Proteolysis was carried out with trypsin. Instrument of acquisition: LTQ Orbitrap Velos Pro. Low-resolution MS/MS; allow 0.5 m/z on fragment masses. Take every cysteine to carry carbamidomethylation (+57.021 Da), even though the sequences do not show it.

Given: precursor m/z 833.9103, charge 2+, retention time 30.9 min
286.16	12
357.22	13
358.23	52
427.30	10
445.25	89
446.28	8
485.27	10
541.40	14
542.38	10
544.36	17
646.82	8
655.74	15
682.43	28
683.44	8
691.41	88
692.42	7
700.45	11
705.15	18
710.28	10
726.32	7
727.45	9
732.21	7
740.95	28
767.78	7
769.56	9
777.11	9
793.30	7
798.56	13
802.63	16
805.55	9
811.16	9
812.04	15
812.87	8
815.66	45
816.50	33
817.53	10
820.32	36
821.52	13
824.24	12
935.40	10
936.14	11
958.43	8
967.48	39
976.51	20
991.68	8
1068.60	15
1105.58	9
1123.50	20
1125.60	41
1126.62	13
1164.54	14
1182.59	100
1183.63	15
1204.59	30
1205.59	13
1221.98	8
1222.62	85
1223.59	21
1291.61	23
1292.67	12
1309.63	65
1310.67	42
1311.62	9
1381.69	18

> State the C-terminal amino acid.
Lysine, symbol K.

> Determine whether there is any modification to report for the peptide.
No modifications to list.

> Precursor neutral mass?
(m/z − 1.00728) × 2 = 1665.806 Da.

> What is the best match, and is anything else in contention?
DAVAQGGTFEFVSPGGK
Estimated confidence: 99%
Runners-up: nothing close

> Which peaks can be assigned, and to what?
286.16 b3 | 357.22 b4 | 358.23 y4 | 427.30 y5-18 | 445.25 y5 | 446.28 y5 M+1 | 485.27 b5 | 544.36 y6 | 646.82 y13-18^2 | 682.43 b8-18 or y14-18^2 | 691.41 y7 | 692.42 y7 M+1 | 700.45 b8 | 740.95 y15^2 | 820.32 y8 | 821.52 y8 M+1 | 958.43 b10-18 | 967.48 y9 | 976.51 b10 | 1068.60 y10 | 1105.58 b11-18 | 1123.50 b11 | 1125.60 y11 | 1126.62 y11 M+1 | 1164.54 y12-18 | 1182.59 y12 | 1183.63 y12 M+1 | 1204.59 b12-18 | 1222.62 b12 | 1223.59 b12 M+1 | 1291.61 b13-18 | 1309.63 b13 | 1310.67 y13 | 1311.62 y13 M+1 | 1381.69 y14

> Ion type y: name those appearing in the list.
y4, y5, y6, y7, y8, y9, y10, y11, y12, y13, y14 and y15.

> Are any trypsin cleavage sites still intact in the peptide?
Missed sites: 0.

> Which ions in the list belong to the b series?
b3, b4, b5, b8, b10, b11, b12 and b13.

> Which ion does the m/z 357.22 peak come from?
The m/z 357.22 peak is b4, meaning the first 4 residues (DAVA), charge 1+.